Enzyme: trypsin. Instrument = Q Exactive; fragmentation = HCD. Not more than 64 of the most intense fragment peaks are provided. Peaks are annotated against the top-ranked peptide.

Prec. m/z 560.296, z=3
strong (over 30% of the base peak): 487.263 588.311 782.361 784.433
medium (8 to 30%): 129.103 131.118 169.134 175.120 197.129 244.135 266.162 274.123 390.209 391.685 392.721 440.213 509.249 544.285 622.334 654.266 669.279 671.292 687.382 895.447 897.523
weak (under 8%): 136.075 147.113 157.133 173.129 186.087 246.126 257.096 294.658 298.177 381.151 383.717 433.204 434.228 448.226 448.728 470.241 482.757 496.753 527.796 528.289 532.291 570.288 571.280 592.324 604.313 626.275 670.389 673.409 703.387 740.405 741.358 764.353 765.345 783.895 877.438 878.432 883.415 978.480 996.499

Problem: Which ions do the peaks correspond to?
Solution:
169.134: internal PV-CO
175.120: y1
197.129: internal PV
244.135: y5++
246.126: a2
266.162: internal HK
274.123: b2
294.658: y6++
298.177: internal PVT
381.151: internal NEH
383.717: y8-H2O++
390.209: y4
391.685: b6++
392.721: y8++
448.226: b7++
448.728: b7++ iso1
470.241: y5-NH3
487.263: y5
496.753: b8++
509.249: internal NEHK
571.280: y6-NH3
588.311: y6
626.275: a5
654.266: b5
687.382: y7
703.387: y13++
764.353: b6-H2O
782.361: b6
784.433: y8
877.438: b7-H2O
895.447: b7
897.523: y9

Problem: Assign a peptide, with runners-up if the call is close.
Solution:
* LC(cam)NEHKIPVTPSGAR | 99%